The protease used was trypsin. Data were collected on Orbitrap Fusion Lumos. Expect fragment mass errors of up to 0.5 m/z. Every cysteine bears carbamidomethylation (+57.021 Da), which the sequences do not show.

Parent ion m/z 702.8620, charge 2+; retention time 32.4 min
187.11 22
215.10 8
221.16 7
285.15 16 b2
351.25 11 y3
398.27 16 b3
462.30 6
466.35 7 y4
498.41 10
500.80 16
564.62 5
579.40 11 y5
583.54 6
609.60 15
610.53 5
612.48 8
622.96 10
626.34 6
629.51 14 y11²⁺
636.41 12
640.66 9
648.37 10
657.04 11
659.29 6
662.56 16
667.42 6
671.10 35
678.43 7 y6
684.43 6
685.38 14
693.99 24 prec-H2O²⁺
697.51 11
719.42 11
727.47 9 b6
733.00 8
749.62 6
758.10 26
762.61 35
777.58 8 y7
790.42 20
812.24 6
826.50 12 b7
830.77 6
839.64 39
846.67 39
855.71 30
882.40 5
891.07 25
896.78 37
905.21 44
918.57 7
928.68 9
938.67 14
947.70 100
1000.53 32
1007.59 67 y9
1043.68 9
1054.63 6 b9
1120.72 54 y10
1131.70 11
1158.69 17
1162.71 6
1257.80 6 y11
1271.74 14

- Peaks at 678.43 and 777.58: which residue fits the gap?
  Here the gap is 99.15, a match for valine (V) with its residue mass of 99.07.

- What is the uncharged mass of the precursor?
  Neutral mass: 1403.709 Da; formula: (m/z − 1.00728) × 2.

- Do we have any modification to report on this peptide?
  Yes, the peptide carries oxidation on M1.

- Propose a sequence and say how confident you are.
  M[Oxidation]HITEVVLDGFK - 99%

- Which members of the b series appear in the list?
  b2, b3, b6, b7 and b9.

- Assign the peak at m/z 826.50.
  That peak, m/z 826.50, is b7: the first 7 residues (MHITEVV), charge 1+.